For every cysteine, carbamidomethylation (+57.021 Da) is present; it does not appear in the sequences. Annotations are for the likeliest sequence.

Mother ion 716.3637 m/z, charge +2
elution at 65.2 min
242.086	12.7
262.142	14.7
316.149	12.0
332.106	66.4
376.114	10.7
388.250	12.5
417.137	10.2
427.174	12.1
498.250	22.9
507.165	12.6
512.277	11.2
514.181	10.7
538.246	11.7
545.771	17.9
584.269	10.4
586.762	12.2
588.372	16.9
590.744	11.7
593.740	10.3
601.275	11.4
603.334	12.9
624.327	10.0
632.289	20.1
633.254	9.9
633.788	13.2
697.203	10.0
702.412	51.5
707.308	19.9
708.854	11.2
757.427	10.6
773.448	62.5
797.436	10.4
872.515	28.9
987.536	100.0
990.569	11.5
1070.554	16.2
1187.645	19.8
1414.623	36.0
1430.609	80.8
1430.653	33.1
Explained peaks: 987.54 -> y9 | 332.11 -> b3 | 773.45 -> y7 | 702.41 -> y6 | 872.52 -> y8 | 1187.65 -> y11 | 588.37 -> y5 | 388.25 -> y3 | 427.17 -> b4-H2O | 316.15 -> internal-SLD
Potential peptides:
1. DESLDVANSILQK (almost certain, 99%)
PTMs: none
Share of listed intensity explained: 43%
Backbone bonds with an ion: 8 of 12
Neutral mass: 1430.713 Da

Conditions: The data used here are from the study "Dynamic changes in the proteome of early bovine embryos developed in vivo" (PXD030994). Sample origin: Bos taurus. Recorded for this sample: strain: Holstein (donor dams); material: pooled embryos; setting: developed in vivo; time: blastocyst. Digestion was done with trypsin. Acquisition instrument: timsTOF Pro.